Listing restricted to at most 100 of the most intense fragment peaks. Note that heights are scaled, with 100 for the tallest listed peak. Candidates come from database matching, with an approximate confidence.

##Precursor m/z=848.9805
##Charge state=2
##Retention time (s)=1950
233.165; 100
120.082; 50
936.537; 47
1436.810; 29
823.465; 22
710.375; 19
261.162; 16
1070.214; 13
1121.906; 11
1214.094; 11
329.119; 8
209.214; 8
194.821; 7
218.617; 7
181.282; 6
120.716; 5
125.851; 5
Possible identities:
- FLSGSGLVLIYEALSK [90%]
Modified residues: none
Elemental formula: C80H129N17O23
Calculated mass: 1695.9447 Da
Error: +1.0 ppm
Share of listed intensity explained: 78%
Bonds covered: 4 of 15
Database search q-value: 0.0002
Organism: Helicobacter pylori
Neutral mass: 1695.946 Da
Peak annotations:
y6	710.375
y7	823.465
y8	936.537
y14	1436.810
b2	261.162
a2	233.165
imm. F	120.082

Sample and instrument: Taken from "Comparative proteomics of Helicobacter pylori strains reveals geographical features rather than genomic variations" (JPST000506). The sample: organism: Helicobacter pylori. The digestion used trypsin.